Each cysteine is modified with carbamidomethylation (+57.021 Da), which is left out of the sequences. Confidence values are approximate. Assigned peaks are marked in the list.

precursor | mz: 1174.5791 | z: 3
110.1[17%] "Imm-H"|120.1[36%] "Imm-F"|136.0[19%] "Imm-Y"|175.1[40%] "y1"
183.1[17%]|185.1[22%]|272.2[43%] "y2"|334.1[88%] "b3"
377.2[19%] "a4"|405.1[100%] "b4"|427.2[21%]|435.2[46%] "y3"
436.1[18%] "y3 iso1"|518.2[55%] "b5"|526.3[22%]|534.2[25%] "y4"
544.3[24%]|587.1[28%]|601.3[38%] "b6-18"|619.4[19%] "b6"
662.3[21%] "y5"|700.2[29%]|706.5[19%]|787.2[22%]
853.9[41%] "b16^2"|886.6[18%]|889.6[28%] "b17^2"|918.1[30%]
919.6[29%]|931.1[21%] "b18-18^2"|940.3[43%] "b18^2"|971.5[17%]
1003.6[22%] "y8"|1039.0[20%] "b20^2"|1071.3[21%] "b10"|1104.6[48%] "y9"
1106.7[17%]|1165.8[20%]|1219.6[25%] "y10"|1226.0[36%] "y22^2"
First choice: ADFAITVEHSPSNVTDATPTLLDTNQVQVYPR + a sodium ion in place of a proton (+21.982 Da) (site open) [90%]
Protein's organism: Salmonella phage

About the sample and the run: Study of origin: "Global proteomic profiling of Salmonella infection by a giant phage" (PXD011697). Sample species: Salmonella phage SPN3US. Protease for the digest: trypsin. Measurements were performed with Orbitrap Fusion Lumos as the instrument. Low-resolution MS/MS; allow 0.5 m/z on fragment masses.